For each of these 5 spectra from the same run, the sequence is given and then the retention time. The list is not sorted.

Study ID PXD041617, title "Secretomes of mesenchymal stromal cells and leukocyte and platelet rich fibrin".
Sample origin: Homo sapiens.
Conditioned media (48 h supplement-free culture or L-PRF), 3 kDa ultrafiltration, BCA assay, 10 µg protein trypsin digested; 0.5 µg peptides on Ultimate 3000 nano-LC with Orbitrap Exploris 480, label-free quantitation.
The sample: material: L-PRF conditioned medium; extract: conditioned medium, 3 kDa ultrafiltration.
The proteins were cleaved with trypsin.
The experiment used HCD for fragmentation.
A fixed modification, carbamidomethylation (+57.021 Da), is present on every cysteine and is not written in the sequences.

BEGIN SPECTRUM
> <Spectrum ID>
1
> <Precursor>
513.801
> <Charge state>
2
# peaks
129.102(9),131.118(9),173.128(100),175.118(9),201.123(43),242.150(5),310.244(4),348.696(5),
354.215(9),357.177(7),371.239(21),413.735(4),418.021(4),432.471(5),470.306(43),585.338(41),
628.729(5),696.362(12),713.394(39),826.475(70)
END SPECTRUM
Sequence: TVLQDVPVR (very strong, 99%)
Peak annotations: 175.118 y1, 371.239 y3, 470.306 y4, 585.338 y5, 713.394 y6, 826.475 y7, 413.735 y7++, 201.123 b2, 354.215 y3-NH3, 696.362 y6-NH3, 173.128 a2, 242.150 internal LQ, 357.177 internal LQD
RT: 50.6 min

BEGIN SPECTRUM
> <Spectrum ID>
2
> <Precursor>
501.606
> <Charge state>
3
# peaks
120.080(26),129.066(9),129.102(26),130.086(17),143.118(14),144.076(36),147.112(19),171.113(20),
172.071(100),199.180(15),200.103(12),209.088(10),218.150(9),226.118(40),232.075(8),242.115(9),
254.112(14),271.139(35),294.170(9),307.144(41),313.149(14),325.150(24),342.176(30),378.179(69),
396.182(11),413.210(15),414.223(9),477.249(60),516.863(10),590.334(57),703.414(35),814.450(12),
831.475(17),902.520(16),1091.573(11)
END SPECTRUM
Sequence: [Carbamyl]-QVAASTAQLLVACK (strong, 85%)
Peak annotations: 147.112 y1, 307.144 y2, 378.179 y3, 477.249 y4, 590.334 y5, 703.414 y6, 831.475 y7, 902.520 y8, 172.071 b1, 271.139 b2, 342.176 b3, 413.210 b4, 129.102 y1-H2O, 130.086 y1-NH3, 814.450 y7-NH3, 254.112 b2-NH3, 325.150 b3-NH3, 396.182 b4-NH3, 144.076 a1, 143.118 internal VA-CO, 171.113 internal VA, 200.103 internal AQ, 232.075 internal AC
RT: 112.2 min

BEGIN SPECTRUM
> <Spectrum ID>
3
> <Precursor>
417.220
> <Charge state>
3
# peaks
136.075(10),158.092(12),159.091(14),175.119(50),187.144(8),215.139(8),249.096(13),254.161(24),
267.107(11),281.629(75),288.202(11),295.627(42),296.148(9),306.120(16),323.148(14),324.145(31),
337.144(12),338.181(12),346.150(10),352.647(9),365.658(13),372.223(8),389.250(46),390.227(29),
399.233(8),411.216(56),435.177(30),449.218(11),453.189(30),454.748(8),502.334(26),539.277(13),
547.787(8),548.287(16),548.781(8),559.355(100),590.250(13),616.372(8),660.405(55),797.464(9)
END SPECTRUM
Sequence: HWEHTGLTLR (very strong, 99%)
Peak annotations: 175.119 y1, 288.202 y2, 389.250 y3, 502.334 y4, 559.355 y5, 660.405 y6, 797.464 y7, 399.233 y7++, 324.145 b2, 453.189 b3, 590.250 b4, 295.627 b4++, 346.150 b5++, 158.092 y1-NH3, 372.223 y3-NH3, 390.227 y7-H2O++, 454.748 y8-H2O++, 547.787 y9-H2O++, 548.287 y9-NH3++, 435.177 b3-H2O, 337.144 b5-H2O++, 365.658 b6-H2O++, 296.148 a2, 411.216 parent-H2O+++, 187.144 internal LT-CO, 215.139 internal LT, 249.096 internal EH-H2O, 267.107 internal EH, 159.091 W immonium
RT: 31.0 min

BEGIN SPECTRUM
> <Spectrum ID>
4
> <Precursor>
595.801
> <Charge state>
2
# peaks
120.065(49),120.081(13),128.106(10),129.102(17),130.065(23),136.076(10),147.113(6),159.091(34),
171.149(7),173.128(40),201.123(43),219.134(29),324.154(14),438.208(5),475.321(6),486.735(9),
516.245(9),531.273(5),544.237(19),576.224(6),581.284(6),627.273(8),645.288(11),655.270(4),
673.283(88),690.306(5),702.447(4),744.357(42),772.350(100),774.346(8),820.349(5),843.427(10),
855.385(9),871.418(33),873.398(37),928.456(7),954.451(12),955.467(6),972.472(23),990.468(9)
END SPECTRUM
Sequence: VTPPEGYEVVT (very strong, 99%)
Peak annotations: 120.065 y1, 219.134 y2, 990.468 y9, 201.123 b2, 581.284 b6, 744.357 b7, 873.398 b8, 972.472 b9, 855.385 b8-H2O, 954.451 b9-H2O, 173.128 a2, 324.154 internal PPE, 544.237 internal PPEGY, 673.283 internal PPEGYE, 136.076 Y immonium
RT: 75.0 min

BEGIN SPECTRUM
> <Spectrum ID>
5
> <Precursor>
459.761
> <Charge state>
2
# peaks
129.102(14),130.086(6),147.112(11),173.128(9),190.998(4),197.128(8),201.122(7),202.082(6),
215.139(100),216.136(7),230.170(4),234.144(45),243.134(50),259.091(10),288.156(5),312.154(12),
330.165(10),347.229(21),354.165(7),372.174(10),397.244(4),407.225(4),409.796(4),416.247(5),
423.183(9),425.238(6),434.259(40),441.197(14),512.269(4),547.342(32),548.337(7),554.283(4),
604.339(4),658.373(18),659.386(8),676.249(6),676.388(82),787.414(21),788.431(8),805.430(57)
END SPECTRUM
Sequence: LEELSLSK (very strong, 99%)
Peak annotations: 147.112 y1, 234.144 y2, 347.229 y3, 434.259 y4, 547.342 y5, 676.388 y6, 805.430 y7, 243.134 b2, 372.174 b3, 129.102 y1-H2O, 130.086 y1-NH3, 216.136 y2-H2O, 416.247 y4-H2O, 658.373 y6-H2O, 787.414 y7-H2O, 354.165 b3-H2O, 554.283 b5-H2O, 215.139 a2, 173.128 internal LS-CO, 201.122 internal LS, 259.091 internal EE, 288.156 internal SLS, 312.154 internal ELS-H2O, 330.165 internal ELS
RT: 43.8 min